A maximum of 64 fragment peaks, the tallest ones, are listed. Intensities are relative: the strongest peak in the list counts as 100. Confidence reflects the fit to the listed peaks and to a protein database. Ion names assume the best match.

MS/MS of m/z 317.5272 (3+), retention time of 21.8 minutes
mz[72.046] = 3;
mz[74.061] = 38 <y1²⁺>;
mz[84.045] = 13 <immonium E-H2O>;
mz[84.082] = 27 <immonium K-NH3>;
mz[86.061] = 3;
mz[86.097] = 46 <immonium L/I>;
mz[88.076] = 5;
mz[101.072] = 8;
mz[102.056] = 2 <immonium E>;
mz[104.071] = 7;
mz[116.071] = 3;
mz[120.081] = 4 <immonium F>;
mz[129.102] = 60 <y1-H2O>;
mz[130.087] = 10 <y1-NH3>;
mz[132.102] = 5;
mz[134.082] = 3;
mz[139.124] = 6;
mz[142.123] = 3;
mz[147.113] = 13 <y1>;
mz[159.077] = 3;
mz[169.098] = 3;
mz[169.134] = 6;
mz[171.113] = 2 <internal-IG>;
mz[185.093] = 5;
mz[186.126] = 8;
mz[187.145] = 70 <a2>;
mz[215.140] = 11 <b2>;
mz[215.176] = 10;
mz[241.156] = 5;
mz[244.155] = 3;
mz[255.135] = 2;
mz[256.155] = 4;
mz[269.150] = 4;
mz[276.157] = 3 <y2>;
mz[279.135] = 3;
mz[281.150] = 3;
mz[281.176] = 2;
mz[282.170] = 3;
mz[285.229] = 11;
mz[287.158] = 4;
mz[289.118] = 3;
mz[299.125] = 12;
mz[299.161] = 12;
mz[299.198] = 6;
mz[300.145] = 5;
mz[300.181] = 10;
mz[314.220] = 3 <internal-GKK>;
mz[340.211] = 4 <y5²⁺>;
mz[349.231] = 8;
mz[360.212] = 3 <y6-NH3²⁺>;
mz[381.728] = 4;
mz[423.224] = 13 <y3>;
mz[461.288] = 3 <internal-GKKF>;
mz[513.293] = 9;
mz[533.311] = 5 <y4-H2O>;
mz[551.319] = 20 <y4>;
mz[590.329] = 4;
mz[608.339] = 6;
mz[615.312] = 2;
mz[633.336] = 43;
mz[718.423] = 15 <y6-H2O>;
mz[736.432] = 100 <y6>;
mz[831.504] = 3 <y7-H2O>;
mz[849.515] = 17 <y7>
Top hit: TIGKKFEK
Assignment confidence: almost certain
Modified residues: none
Chemical formula: C44H75N11O12
Precursor error: +0.1 ppm
Intensity explained: 66%
Backbone bonds with an ion: 7 of 7
From protein: X-ray repair cross-complementing protein 5 (XRCC5, P13010)
Location: 122-129
Precursor neutral mass: 949.560 Da
Residues whose order the peaks leave open: none

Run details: organism=Homo sapiens. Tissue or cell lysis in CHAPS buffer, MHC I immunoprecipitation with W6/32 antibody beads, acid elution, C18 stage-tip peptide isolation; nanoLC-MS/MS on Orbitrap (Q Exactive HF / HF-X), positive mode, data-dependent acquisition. Sample conditions: extract: MHC class I immunoprecipitated peptides. The peptides under study were measured in the absence of a protease digestion step.